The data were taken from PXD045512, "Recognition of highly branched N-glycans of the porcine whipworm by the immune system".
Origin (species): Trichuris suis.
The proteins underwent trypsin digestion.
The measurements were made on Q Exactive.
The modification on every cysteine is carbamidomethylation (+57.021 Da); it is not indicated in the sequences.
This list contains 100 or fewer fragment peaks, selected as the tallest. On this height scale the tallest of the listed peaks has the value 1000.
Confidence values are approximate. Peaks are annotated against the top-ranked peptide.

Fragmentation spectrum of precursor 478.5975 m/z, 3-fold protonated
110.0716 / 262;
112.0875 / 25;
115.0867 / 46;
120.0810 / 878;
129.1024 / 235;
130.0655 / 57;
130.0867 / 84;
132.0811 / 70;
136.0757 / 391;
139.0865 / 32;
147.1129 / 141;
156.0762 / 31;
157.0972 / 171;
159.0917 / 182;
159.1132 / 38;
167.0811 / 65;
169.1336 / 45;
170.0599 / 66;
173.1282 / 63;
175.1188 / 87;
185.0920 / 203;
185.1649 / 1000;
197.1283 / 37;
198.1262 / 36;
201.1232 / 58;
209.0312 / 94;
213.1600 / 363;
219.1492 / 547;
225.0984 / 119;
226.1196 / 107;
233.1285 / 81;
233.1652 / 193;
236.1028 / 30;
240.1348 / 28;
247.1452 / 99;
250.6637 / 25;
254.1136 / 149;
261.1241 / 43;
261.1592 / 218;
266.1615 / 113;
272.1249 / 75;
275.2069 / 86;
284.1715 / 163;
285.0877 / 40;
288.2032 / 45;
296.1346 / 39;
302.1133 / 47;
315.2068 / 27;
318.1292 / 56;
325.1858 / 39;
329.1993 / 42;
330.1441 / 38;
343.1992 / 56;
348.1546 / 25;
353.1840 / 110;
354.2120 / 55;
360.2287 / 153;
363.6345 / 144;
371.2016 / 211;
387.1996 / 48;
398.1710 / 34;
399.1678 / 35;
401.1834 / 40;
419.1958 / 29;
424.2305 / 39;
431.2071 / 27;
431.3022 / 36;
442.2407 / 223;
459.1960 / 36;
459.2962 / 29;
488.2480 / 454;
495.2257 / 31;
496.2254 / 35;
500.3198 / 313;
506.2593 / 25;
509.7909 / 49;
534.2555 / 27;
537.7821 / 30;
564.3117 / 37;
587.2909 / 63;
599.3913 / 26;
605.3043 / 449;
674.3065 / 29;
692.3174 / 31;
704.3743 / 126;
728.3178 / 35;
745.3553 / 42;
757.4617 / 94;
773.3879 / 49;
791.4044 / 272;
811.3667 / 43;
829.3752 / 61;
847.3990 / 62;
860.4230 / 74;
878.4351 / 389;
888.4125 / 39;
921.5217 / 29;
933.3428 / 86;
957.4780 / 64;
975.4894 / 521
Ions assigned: y1 +K at 147.1129, y2 +H at 284.1715, y3 +S at 371.2016, y4 +A at 442.2407, y5 +Y at 605.3043, y6 +V at 704.3743, y7 +S at 791.4044, y8 +S at 878.4351, y9 +P at 975.4894, y9 2+ at 488.2480, y10 2+ +V at 537.7821, b2 +VL at 213.1600, b3 +F at 360.2287, b4 +V at 459.2962, y1-H2O at 129.1024, y1-NH3 at 130.0867, y2-H2O at 266.1615, y4-H2O at 424.2305, y5-H2O at 587.2909, y7-H2O at 773.3879, y7-H2O 2+ at 387.1996, y8-H2O at 860.4230, y8-NH3 2+ at 431.2071, y9-H2O at 957.4780, a2 at 185.1649, a4 at 431.3022, int. PS-CO at 157.0972, int. PS-H2O at 167.0811, int. VP-CO at 169.1336, int. PS at 185.0920, int. VP at 197.1283, int. FV-CO at 219.1492, int. SH at 225.0984, int. LF-CO at 233.1652, int. FV at 247.1452, int. PSS-H2O at 254.1136, int. LF at 261.1592, int. PSS at 272.1249, int. ASH at 296.1346, int. YASH at 459.1960, int. PSSVY at 534.2555, imm H at 110.0716, imm F at 120.0810, imm Y at 136.0757
Possible sequences: {"VLFVPSSVYASHK": "firm"}
Mods: none
Mass error: -0.5 ppm
Explained intensity: 73%
Bonds covered: 11 of 12
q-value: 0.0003
From protein: glucuronosyltransferase (M513_02687, A0A085MH87)
Residues: 25-37